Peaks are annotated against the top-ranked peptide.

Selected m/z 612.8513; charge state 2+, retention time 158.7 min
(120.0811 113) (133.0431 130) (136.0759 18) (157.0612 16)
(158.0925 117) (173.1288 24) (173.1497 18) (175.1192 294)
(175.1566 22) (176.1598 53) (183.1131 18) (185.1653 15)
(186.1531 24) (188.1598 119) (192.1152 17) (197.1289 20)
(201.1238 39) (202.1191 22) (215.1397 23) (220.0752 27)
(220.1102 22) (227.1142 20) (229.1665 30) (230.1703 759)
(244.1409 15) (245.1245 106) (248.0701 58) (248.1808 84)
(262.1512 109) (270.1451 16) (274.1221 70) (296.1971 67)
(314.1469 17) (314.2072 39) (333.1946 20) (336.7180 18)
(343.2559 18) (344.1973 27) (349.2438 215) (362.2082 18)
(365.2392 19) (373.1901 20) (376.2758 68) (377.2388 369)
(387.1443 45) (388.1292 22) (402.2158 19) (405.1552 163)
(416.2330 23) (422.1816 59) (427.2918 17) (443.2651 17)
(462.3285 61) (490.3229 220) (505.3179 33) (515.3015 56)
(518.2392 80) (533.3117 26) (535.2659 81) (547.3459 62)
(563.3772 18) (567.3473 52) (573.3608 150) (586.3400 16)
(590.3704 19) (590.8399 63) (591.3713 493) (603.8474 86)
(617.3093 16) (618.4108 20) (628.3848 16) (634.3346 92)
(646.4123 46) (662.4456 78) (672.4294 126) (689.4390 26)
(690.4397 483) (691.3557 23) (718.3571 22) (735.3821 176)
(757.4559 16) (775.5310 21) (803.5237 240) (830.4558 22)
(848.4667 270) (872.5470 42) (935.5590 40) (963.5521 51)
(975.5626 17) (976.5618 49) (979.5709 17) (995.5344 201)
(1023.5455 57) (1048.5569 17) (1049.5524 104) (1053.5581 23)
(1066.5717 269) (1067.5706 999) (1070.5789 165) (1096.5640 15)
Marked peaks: 175.1192 -> y1+ +R, 262.1512 -> y2+ +S, 422.1816 -> y3+ +C[+57.0215], 535.2659 -> y4+ +L, 634.3346 -> y5+ +V, 735.3821 -> y6+ +T, 848.4667 -> y7+ +L, 377.2388 -> b1+ +[+229.1629]-F, 490.3229 -> b2+ +L, 591.3713 -> b3+ +T, 690.4397 -> b4+ +V, 803.5237 -> b5+ +L, 963.5521 -> b6+ +C[+57.0215], 158.0925 -> y1-NH3+, 244.1409 -> y2-H2O+, 245.1245 -> y2-NH3+, 405.1552 -> y3-NH3+, 518.2392 -> y4-NH3+, 617.3093 -> y5-NH3+, 718.3571 -> y6-NH3+, 830.4558 -> y7-H2O+, 573.3608 -> b3-H2O+, 672.4294 -> b4-H2O+, 349.2438 -> a1+, 462.3285 -> a2+, 563.3772 -> a3+, 662.4456 -> a4+, 775.5310 -> a5+, 935.5590 -> a6+, 603.8474 -> precursor-H2O++, 173.1288 -> internal TV-CO, 183.1131 -> internal TV-H2O, 197.1289 -> internal LT-H2O, 201.1238 -> internal TV, 215.1397 -> internal LT, 220.0752 -> internal C[+57.0215]S-CO, 248.0701 -> internal C[+57.0215]S, 274.1221 -> internal LC[+57.0215], 296.1971 -> internal LTV-H2O, 314.2072 -> internal LTV, 373.1901 -> internal VLC[+57.0215], 427.2918 -> internal LTVL, 120.0811 -> Imm-F, 133.0431 -> Imm-C(cam), 230.1703 -> tag ion
Possible identities:
#1 [+229.1629]-FLTVLC[+57.0215]SR (0.99)
Modified residues: a TMT 6/10/11-plex tag on the N-terminus and carbamidomethylation on C6; Calculated monoisotopic mass: 1223.6899 Da; Precursor mass error: -1.5 ppm; Explained intensity: 63%; Bonds covered: 7 of 7; Species: Homo sapiens; Measured neutral mass: 1223.688 Da

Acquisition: This one is from Homo sapiens. Experimental condition: material: lung tissue; clinical group: never-smoker lung adenocarcinoma without EGFR or ALK alteration; extract: tryptic peptides, high-pH reversed-phase fraction, global proteome; fraction: 8. For digestion, trypsin was used. Spectra were acquired by HCD fragmentation; the instrument was Q Exactive.